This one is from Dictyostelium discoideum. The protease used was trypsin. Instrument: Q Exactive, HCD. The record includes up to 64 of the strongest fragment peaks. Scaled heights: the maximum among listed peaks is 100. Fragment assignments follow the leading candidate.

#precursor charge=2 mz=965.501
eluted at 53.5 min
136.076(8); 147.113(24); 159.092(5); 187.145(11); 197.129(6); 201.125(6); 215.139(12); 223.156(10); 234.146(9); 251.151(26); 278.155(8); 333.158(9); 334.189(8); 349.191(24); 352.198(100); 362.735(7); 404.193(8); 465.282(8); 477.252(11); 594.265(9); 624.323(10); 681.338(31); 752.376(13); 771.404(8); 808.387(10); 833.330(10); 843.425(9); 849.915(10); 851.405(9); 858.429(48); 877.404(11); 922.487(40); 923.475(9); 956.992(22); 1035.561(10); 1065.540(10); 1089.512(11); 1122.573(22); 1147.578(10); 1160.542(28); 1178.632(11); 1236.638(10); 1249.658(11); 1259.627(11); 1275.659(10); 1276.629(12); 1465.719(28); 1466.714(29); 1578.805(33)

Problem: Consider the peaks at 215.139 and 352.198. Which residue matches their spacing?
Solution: Observed 137.059, residue mass 137.059, matched to histidine (H).

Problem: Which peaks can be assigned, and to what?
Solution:
* 147.113 = y1
* 278.155 = y2
* 349.191 = y3
* 477.252 = y4
* 624.323 = y5
* 681.338 = y6
* 752.376 = y7
* 922.487 = y9
* 1035.561 = y10
* 1236.638 = y12
* 1465.719 = y14
* 1578.805 = y15
* 858.429 = y16++
* 215.139 = b2
* 352.198 = b3
* 465.282 = b4
* 808.387 = b7
* 1065.540 = b10
* 1178.632 = b11
* 1249.658 = b12
* 849.915 = y16-NH3++
* 197.129 = b2-H2O
* 334.189 = b3-H2O
* 877.404 = b8-H2O
* 187.145 = a2
* 956.992 = parent-NH3++
* 201.125 = internal SL
* 223.156 = internal LH-CO
* 251.151 = internal LH
* 333.158 = internal GFQ
* 404.193 = internal AGFQ
* 1466.714 = y14 iso1

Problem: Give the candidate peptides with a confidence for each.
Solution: TLHLDNNSLGLAGFQAMK (very high, 99%)

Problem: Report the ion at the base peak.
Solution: The m/z 352.198 peak is b3, meaning the first 3 residues (TLH), charge 1+.

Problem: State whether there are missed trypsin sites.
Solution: No missed sites.

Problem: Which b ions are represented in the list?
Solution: b2, b3, b4, b7, b10, b11 and b12.